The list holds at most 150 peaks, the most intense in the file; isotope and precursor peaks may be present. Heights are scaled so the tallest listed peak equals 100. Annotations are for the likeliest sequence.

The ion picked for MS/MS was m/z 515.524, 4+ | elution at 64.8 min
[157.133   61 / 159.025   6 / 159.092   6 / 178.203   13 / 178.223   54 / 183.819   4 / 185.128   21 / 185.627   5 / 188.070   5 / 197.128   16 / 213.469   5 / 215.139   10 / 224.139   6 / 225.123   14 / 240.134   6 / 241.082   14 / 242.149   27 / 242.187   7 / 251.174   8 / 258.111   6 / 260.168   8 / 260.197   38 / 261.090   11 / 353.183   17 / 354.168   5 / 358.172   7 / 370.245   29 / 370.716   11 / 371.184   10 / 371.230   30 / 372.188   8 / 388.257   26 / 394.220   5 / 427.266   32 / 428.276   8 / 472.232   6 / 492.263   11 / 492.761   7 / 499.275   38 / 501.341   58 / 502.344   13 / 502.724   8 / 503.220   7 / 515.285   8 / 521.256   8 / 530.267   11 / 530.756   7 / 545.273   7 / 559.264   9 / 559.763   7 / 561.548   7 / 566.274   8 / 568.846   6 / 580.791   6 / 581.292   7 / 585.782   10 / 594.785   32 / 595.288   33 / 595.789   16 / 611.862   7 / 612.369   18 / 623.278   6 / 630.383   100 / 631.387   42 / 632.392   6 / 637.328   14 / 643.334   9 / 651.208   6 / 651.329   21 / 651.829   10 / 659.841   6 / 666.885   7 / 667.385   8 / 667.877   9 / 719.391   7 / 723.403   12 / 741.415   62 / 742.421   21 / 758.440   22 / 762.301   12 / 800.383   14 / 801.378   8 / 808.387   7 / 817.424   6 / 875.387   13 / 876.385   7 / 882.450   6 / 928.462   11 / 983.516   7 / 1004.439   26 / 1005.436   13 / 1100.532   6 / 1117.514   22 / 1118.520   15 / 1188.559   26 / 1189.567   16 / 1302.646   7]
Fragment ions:
y2 +LK: 260.197
y3 +Q: 388.257
y4 +I: 501.341
y4²⁺: 251.174
y5 +E: 630.383
y6 +Q: 758.440
b2 +AL: 185.128
b3 +K(gg): 427.266
b6 +DEE: 800.383
b7 +K: 928.462
b8²⁺ +M: 530.267
b9 +E: 1188.559
b9²⁺: 594.785
b10²⁺ +L: 651.329
y2-H2O: 242.187
y3-H2O: 370.245
y3-NH3: 371.230
y5-H2O: 612.369
y6-NH3: 741.415
y6-H2O²⁺: 370.716
y13-NH3²⁺: 808.387
b8-H2O²⁺: 521.256
b9-H2O²⁺: 585.782
a2: 157.133
int LQ: 242.149
int QE: 258.111
int ME: 261.090
int K(gg)D: 358.172
y4 iso1: 502.344
b9²⁺ iso1: 595.288
b9²⁺ iso2: 595.789
y5 iso1: 631.387
y5 iso2: 632.392
b10²⁺ iso1: 651.829
y6-NH3 iso1: 742.421
b9 iso1: 1189.567
Potential peptides:
1. ALK(gg)DEEKMELQEIQLK (95%)
2. ALKDEEK(gg)MELQEIQLK (5%)
Modified residues: a diglycine remnant of ubiquitin on K3
Formula: C88H151N23O31S
Intensity explained: 59%
Cleavages seen: 11 of 15
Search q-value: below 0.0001
Taxon: Homo sapiens

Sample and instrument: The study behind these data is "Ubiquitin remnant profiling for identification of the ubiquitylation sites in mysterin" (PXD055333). The sample was taken from Homo sapiens. Sample details: strain: HEK293T; material: cells; genotype: mysterin RZ finger mutant (H4509A) overexpression; extract: K-ε-GG ubiquitin remnant peptide enrichment. Proteins were cut into peptides with trypsin. Tandem mass spectra were obtained on Orbitrap Fusion Lumos by means of HCD fragmentation.